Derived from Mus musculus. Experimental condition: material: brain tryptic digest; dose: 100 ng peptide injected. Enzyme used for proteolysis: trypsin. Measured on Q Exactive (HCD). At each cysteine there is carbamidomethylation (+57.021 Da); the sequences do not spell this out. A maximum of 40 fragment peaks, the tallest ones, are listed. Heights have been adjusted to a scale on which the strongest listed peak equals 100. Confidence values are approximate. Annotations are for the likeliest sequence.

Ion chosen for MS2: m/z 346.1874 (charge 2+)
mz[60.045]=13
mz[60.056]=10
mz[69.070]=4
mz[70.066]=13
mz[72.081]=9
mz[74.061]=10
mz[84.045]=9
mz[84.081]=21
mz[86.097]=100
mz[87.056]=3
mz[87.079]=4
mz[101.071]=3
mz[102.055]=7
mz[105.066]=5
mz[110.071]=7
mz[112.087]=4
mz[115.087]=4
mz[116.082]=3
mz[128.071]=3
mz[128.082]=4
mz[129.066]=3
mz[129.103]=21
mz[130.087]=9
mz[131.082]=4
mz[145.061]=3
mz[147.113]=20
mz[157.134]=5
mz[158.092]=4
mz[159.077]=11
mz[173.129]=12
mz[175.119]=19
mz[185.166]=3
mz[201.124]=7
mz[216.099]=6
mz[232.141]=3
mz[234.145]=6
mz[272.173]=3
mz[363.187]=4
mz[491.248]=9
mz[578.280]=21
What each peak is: S immonium 60.05, E-H2O immonium 84.05, K-NH3 immonium 84.08, L/I immonium 86.10, internal-GA-CO 101.07, E immonium 102.06, internal-GA 129.07, y1-H2O 129.10, y1-NH3 130.09, internal-AS-CO 131.08, internal-SG 145.06, y1 147.11, internal-AS 159.08, a2 173.13, b2 201.12, internal-SGA 216.10, y3 363.19, y5 491.25, y6 578.28
Best match: ISGASEK (prob. 90%)
Elemental formula: C28H50N8O12 | Theoretical neutral mass: 690.3548 Da | Precursor error: +7.8 ppm | Explained intensity: 69% | Bond coverage: 4 of 6 | Residues whose order the peaks leave open: G3-A4, S5-E6